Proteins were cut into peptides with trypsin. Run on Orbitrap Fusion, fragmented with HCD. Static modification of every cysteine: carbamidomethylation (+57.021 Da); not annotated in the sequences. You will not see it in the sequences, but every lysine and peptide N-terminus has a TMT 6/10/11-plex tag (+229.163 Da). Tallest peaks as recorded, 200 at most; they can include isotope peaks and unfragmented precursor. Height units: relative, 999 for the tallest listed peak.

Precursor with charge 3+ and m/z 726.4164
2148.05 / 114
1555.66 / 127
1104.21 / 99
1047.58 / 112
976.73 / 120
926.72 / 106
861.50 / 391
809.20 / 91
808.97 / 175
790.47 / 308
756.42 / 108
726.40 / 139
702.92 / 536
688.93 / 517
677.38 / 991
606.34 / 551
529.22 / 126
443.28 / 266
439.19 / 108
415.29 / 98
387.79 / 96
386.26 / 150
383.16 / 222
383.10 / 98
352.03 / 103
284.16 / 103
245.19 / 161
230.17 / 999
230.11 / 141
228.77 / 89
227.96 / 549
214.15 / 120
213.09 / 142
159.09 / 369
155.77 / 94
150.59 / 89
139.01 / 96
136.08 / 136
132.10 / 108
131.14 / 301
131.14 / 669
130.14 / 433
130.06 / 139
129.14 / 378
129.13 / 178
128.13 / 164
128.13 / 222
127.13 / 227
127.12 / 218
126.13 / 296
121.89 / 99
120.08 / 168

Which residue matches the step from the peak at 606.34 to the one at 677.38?
The spacing of 71.04 matches alanine (A), whose residue mass is 71.04.

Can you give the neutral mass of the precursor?
Taking the proton mass 1.00728 off the m/z and then multiplying by 3 gives 2176.227 Da.

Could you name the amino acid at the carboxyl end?
Leucine or isoleucine [L/I].

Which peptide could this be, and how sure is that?
GGVYALAWKPDSTQLL
Certainty: 98%

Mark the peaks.
- reporter ion, 126.13
- reporter ion, 127.12
- reporter ion, 127.13
- reporter ion, 128.13
- reporter ion, 128.13
- reporter ion, 129.13
- reporter ion, 129.14
- reporter ion, 130.14
- reporter ion, 131.14
- reporter ion, 131.14
- y1, 132.10
- immonium Y, 136.08
- immonium W, 159.09
- int. PD, 213.09
- int. TQ, 230.11
- tag ion, 230.17
- y2, 245.19
- a3, 415.29
- b3, 443.28
- int. PDSTQ, 529.22
- b4, 606.34
- b5, 677.38
- b9++, 702.92
- int. WKPD, 756.42
- b6, 790.47
- b11++, 808.97
- b7, 861.50
- b8, 1047.58

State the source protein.
Actin-interacting protein 1 (flr, Q9VU68), residues 240 to 255 (not unique: other genes encoding it, 1).